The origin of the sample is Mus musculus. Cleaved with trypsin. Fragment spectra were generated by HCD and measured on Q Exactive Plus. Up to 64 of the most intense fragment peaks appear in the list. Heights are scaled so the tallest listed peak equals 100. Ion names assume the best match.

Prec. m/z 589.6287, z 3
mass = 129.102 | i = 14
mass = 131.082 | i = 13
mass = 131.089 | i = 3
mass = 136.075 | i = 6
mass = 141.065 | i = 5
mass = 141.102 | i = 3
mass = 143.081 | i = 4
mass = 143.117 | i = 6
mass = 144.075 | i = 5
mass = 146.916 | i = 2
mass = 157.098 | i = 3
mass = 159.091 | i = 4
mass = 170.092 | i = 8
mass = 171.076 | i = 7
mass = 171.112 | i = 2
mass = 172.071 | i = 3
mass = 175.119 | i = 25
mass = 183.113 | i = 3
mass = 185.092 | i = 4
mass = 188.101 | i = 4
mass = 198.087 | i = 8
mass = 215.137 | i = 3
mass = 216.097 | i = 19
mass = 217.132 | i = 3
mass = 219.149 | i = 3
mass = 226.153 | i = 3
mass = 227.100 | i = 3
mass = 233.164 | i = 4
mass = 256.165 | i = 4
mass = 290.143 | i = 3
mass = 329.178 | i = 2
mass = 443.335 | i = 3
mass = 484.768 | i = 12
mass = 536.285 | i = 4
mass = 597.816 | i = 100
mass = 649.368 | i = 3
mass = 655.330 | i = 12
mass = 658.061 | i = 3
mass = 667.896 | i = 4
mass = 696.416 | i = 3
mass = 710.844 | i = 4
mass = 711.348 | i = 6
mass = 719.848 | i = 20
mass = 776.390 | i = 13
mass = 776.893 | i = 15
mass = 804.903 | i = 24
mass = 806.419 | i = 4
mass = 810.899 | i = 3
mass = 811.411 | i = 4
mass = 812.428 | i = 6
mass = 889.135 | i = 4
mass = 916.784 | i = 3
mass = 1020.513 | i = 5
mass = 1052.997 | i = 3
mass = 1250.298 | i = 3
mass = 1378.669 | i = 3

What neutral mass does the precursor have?
Mass (neutral) 1765.864 Da, computed as (m/z − 1.00728) × 3.

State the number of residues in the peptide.
Residues: 14.

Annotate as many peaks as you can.
y1 (175.119), y2 (290.143), y4 (536.285), y5 (649.368), y6 (812.428), y7^2 (484.768), y9^2 (597.816), y10^2 (655.330), y11^2 (719.848), y12^2 (776.390), y13^2 (804.903), b2 (216.097), b3 (329.178), b11 (1378.669), y11-H2O^2 (710.844), b2-H2O (198.087), a1 (131.082), a2 (188.101), int. GL-CO (143.117), int. GL (171.112), int. PE (227.100), int. PERYLF (806.419), imm Y (136.075), y11-H2O^2 iso1 (711.348), y12^2 iso1 (776.893)

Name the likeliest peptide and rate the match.
[Carbamidomethyl]-TGLEDPERYLFVDR
Confidence: probable

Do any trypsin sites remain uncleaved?
1 left uncut: after R8.

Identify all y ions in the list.
y1, y2, y4, y5, y6, y7, y9, y10, y11, y12 and y13.

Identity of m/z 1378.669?
For m/z 1378.669, the assignment is b11: the first 11 residues (TGLEDPERYLF), charge 1+.